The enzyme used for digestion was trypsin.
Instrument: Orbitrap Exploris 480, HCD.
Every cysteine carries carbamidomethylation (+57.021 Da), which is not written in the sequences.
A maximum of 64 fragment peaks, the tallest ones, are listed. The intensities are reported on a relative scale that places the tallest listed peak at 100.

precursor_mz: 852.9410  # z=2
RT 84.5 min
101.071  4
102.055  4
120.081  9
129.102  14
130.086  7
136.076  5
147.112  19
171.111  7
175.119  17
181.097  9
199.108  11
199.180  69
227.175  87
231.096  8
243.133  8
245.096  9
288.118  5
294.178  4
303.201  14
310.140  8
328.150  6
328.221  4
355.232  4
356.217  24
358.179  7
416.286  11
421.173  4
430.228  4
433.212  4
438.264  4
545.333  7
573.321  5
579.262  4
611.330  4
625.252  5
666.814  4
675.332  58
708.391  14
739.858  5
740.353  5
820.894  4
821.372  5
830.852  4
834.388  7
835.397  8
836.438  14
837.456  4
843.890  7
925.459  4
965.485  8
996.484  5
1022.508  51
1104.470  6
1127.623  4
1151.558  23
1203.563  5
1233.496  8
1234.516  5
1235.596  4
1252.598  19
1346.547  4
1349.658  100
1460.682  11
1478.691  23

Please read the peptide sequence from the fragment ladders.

Precursor neutral mass is 1703.867 Da (m/z 852.9410, charge state 2+).

From the C-terminus, the y series, with water plus one proton (19.018) as its origin:
y1 147.112: +128.094 = K
y(n) 303.201: +156.089 = maybe R, or G + V; order not shown
y(n) 416.286: +113.085 = L/I
y(n) 545.333: +129.047 = E
y(n) 708.391: +163.058 = Y
y(n) 836.438: +128.047 = Q
y(n) 965.485: +129.047 = E
y(n) 1022.508: +57.023 = G
y(n) 1151.558: +129.050 = E
y(n) 1252.598: +101.040 = T
y(n) 1349.658: +97.060 = P
y(n) 1478.691: +129.033 = E
From the last y ion to the intact peptide (MH+): 226.18 = tentatively L/I + L/I

b series | from N-terminus | start H+ (1.007):
b2 227.175: +226.168 = tentatively L/I + L/I
b3 356.217: +129.042 = E

Sequence with mass gaps: [226.168]EPTEGEQYEL[156.089]K. Mass does not tell L from I, so L stands for either.

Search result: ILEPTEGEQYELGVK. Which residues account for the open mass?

226.168 = IL (calculated 226.168)
156.089 = GV (calculated 156.090)
Its calculated mass is 1703.862 Da, and the precursor gives 1703.867.

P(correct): 0.99
Fragment ions: immonium Q = 101.071, immonium E = 102.055, y1-H2O = 129.102, y1-NH3 = 130.086, immonium Y = 136.076, y1 = 147.112, internal-LG = 171.111, internal-PT-H2O = 181.097, internal-PT = 199.108, a2 = 199.180, b2 = 227.175, internal-TE = 231.096, internal-LE = 243.133, internal-TEG = 288.118, y3 = 303.201, internal-EPT-H2O = 310.140, internal-EPT = 328.150, a3 = 328.221, b3 = 356.217, y4 = 416.286, internal-EQY = 421.173, y5 = 545.333, y12-NH3++ = 666.814, y12++ = 675.332, y6 = 708.391, y13++ = 739.858, y13++ M+1 = 740.353, y7 = 836.438, y8 = 965.485, y9 = 1022.508, y10 = 1151.558, y11-NH3 = 1235.596, y11 = 1252.598, y12 = 1349.658, y13-H2O = 1460.682, y13 = 1478.691